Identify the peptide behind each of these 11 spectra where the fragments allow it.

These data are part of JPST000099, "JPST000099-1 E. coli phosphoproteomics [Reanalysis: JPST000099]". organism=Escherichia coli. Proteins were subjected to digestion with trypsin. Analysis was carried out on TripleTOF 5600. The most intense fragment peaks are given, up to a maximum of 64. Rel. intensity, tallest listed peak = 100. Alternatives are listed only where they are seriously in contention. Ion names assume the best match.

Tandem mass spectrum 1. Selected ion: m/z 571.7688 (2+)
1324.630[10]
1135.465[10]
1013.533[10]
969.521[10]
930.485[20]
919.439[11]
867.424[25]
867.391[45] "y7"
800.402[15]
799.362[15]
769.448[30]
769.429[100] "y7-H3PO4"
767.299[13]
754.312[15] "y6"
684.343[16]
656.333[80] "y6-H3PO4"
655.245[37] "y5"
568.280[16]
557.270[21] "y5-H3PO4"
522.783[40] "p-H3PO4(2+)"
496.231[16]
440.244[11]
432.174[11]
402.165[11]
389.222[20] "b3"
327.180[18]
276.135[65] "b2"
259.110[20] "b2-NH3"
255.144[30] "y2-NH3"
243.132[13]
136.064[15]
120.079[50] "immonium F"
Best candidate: FQIVSES[Phospho]PR [70%]; alternatively FQIVS[Phospho]ESPR [15%]
Protein: Dihydrofolate synthase/folylpolyglutamate synthase (folC, P08192) | Taxon: Escherichia coli

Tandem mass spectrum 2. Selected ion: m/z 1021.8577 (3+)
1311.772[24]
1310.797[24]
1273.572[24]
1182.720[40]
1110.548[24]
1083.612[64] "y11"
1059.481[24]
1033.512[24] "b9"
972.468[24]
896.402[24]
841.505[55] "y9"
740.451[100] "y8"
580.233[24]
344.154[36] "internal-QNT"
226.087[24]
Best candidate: YQNTNIEGIYAVGDNTGAVELTPVAVAAGR [60%]; alternatively something else [40%]

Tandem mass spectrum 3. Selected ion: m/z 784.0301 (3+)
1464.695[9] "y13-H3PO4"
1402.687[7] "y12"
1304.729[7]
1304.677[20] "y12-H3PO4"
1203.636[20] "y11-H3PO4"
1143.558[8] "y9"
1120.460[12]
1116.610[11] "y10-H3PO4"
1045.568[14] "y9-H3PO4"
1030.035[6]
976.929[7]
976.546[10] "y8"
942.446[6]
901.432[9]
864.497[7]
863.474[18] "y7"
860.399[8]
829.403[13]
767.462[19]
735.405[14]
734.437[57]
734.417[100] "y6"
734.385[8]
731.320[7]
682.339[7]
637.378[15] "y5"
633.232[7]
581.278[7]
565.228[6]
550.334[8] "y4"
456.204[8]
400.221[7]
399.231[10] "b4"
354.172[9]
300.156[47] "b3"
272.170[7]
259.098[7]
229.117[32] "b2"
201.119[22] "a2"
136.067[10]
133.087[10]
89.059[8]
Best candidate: DLAVSSGSAC[Carbamidomethyl]TSAS[Phospho]LEPSYVLR [99%]
Modified residues: carbamidomethylation on C10 and phosphorylation on S14 | Bond coverage: 10 of 21 | Protein: Cysteine desulfurase IscS (iscS, P0A6B9) | Taxon: Escherichia coli

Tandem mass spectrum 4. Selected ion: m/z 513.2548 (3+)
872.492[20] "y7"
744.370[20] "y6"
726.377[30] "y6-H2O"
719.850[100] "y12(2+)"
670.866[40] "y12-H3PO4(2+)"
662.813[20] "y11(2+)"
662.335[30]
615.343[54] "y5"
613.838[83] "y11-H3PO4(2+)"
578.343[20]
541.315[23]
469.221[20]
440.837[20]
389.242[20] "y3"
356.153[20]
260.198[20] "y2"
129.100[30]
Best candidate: VNAS[Phospho]TLKEPEEIK [80%]; alternatively VNAST[Phospho]LKEPEEIK [20%]
Protein: Glycine--tRNA ligase beta subunit (glyS, P67031) | Taxon: Escherichia coli

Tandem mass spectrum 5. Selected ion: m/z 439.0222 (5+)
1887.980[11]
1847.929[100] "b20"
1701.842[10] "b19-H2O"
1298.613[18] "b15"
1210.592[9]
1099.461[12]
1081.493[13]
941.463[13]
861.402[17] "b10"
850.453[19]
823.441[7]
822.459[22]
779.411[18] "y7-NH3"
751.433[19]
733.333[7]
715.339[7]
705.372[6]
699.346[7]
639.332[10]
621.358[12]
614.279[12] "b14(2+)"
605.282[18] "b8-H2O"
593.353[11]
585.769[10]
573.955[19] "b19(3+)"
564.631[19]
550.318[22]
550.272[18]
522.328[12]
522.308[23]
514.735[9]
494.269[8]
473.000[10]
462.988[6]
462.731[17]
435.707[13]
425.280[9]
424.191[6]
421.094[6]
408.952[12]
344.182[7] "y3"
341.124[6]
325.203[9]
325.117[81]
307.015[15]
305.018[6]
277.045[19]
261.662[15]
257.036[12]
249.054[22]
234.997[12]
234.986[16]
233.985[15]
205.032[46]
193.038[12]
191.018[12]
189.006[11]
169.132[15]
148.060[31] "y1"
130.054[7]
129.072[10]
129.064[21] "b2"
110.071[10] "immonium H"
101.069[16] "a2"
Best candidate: GAAGGHTATHHASAAPARPQPVE [90%]
Modified residues: none | Bond coverage: 7 of 22 | Protein: Ribonuclease E (rne, P21513) | Taxon: Escherichia coli

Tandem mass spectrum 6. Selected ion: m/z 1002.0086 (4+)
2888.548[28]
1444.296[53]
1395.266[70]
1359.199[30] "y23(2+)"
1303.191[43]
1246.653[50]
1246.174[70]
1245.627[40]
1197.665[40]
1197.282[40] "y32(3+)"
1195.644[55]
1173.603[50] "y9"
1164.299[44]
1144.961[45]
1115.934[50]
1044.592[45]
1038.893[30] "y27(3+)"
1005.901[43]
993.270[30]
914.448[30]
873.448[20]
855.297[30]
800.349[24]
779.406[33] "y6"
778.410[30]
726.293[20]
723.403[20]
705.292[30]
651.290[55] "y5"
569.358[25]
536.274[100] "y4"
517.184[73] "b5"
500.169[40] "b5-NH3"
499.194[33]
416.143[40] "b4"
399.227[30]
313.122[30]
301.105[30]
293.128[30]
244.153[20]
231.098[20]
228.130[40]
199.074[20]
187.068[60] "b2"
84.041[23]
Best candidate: DANDTGSTEVQVALLTAQINHLQGHFAEHKKDHHSR [90%]
Modified residues: none | Bond coverage: 9 of 35 | Protein: Small ribosomal subunit protein uS15 (rpsO, Q8X9M2) | Taxon: Escherichia coli

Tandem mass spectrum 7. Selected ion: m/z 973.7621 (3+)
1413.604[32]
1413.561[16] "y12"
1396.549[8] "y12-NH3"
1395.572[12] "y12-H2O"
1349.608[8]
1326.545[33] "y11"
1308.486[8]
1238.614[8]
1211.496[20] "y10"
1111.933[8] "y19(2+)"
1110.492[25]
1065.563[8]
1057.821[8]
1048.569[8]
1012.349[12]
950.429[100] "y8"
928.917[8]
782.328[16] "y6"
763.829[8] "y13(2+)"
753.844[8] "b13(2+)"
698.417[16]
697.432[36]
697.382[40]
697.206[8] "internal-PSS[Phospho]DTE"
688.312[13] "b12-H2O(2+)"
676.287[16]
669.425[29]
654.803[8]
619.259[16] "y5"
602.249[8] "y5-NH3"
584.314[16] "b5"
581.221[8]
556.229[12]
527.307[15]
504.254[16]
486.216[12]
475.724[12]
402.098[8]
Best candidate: REQLGLPSS[Phospho]DTEISDTC[Carbamidomethyl]PAYDEEAR [35%]; alternatively REQLGLPS[Phospho]SDTEISDTC[Carbamidomethyl]PAYDEEAR [35%]; alternatively REQLGLPSSDT[Phospho]EISDTC[Carbamidomethyl]PAYDEEAR [20%]
Protein: PEP-dependent dihydroxyacetone kinase, phosphoryl donor subunit DhaM (dhaM, P37349) | Taxon: Escherichia coli

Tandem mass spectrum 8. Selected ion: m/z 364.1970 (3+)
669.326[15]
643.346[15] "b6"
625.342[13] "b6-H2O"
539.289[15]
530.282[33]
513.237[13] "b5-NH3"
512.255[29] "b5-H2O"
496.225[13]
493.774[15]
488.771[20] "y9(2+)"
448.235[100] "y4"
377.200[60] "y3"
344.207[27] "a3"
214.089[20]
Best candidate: NTRGTIAMAR [45%]; alternatively NTRGTLAMAR [45%]

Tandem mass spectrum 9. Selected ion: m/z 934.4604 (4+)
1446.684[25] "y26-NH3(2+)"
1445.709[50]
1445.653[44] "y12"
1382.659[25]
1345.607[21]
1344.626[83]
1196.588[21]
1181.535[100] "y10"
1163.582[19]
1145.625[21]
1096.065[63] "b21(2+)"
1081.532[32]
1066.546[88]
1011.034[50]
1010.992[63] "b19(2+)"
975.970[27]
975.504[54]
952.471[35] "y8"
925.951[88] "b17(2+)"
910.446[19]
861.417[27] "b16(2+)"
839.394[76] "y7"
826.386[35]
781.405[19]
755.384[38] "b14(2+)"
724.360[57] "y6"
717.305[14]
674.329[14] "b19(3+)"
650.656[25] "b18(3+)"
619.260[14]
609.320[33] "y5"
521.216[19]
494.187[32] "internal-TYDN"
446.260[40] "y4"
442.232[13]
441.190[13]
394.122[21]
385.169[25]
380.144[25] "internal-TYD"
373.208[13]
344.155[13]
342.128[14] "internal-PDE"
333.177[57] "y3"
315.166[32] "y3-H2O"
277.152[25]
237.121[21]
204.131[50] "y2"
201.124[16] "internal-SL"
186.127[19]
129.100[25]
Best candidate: KAPTADLEDDRPSLPDEVALGVTYDNIDDYLEGK [90%]
Modified residues: none | Bond coverage: 15 of 33 | Protein: NH(3)-dependent NAD(+) synthetase (nadE, Q8XDZ9) | Taxon: Escherichia coli

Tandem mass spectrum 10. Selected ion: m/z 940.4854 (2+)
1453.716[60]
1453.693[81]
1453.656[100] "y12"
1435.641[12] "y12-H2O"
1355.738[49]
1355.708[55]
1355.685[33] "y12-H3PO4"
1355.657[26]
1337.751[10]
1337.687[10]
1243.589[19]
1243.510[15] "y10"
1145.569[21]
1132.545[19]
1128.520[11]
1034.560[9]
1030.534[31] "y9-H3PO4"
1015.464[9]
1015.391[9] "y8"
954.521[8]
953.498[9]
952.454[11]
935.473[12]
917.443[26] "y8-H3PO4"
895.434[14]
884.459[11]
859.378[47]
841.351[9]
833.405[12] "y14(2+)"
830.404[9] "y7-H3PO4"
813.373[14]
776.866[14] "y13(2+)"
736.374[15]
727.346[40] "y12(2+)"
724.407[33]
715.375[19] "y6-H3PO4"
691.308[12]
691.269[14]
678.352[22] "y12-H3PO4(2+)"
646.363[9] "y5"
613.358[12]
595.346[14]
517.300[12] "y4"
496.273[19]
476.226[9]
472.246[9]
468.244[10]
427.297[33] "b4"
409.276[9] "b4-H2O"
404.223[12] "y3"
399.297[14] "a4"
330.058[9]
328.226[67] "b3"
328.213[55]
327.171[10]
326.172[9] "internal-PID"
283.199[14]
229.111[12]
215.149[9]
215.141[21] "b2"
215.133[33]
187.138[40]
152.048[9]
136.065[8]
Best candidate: TILVPIDISDS[Phospho]ELTQR [95%]
Modified residues: phosphorylation on S11 | Bond coverage: 8 of 15 | Protein: Universal stress protein F (uspF, P0A4P7) | Taxon: Escherichia coli

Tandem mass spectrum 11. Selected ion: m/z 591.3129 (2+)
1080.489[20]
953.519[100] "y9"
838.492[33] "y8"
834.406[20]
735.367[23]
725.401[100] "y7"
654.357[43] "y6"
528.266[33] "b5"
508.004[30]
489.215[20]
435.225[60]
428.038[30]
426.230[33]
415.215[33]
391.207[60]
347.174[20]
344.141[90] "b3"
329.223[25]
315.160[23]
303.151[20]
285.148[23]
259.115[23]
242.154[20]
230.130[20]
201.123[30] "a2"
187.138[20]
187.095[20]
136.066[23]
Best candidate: DIDLALDAAHK [90%]
Modified residues: none | Bond coverage: 4 of 10 | Protein: Aldehyde dehydrogenase B (aldB, P37685) | Taxon: Escherichia coli